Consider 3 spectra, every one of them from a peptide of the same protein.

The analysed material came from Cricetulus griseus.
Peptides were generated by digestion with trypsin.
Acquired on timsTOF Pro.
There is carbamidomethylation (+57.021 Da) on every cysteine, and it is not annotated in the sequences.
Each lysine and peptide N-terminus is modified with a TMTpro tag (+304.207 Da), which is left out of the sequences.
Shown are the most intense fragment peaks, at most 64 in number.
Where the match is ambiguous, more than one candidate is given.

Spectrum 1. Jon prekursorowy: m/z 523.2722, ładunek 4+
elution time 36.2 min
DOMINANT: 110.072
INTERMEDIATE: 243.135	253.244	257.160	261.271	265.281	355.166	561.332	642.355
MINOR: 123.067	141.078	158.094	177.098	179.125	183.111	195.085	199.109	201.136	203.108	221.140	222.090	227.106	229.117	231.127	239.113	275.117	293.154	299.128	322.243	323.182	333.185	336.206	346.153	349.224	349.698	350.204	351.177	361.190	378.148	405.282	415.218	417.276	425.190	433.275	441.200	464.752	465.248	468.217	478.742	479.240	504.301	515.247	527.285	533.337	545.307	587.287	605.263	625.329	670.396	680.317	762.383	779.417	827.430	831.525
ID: QAGHEEVQQHPEQLR
Confidence: 0.99
Fragment annotation:
- 110.072: imm H
- 642.355: y_5
- 561.332: b_3
- 158.094: y_1-NH3
- 545.307: y_4
- 433.275: b_1
- 827.430: b_5
- 504.301: b_2
- 625.329: y_5-NH3
- 478.742: b_6 2+
- 762.383: y_6-NH3
- 405.282: a_1
- 527.285: y_4-H2O
- 779.417: y_6
- 533.337: a_3
- 349.698: b_4 2+

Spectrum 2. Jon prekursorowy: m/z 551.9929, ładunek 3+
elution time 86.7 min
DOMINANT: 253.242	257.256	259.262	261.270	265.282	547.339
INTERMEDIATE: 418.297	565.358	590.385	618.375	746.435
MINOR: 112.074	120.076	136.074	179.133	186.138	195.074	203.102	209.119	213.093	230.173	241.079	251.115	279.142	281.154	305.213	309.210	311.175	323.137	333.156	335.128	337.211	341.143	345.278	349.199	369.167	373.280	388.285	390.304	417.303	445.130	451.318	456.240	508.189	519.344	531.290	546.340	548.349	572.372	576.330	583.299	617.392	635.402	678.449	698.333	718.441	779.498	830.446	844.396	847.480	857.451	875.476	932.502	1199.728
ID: LEAQETLNK
Confidence: 0.99
Fragment annotation:
- 547.339: b_2
- 618.375: b_3
- 565.358: y_2
- 746.435: b_4
- 418.297: b_1
- 590.385: a_3
- 519.344: a_2
- 451.318: y_1
- 875.476: b_5
- 718.441: a_4
- 390.304: a_1
- 305.213: whole tag
- 678.449: y_3
- 779.498: y_4
- 847.480: a_5

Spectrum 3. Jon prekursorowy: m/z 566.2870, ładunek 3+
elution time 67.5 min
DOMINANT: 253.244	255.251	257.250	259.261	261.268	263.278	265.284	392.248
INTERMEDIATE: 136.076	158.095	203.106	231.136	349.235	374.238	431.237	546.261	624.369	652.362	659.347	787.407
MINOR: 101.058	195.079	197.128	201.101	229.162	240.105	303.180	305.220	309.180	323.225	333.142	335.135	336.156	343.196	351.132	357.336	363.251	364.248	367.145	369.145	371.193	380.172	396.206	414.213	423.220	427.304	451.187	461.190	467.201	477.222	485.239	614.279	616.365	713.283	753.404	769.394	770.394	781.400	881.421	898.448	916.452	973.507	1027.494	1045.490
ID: SPYEEQLDQQR
Confidence: 0.99
Fragment annotation:
- 392.248: b_1
- 652.362: b_3
- 624.369: a_3
- 546.261: y_4
- 136.076: imm Y
- 659.347: y_5
- 158.095: y_1-NH3
- 787.407: y_6
- 431.237: y_3
- 414.213: y_3-NH3
- 916.452: y_7
- 781.400: b_4
- 371.193: int EQL
- 364.248: a_1
- 1045.490: y_8
- 898.448: y_7-H2O
- 1027.494: y_8-H2O
- 303.180: y_2
- 769.394: y_6-H2O
- 485.239: int QLDQ

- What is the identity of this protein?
  Golgi integral membrane protein 4 (Golim4, G3HQ97).

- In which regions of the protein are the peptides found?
  LEAQETLNK (94-102), SPYEEQLDQQR (400-410), QAGHEEVQQHPEQLR (457-471).

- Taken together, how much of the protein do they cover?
  Together they cover 35 out of 687 residues (5%).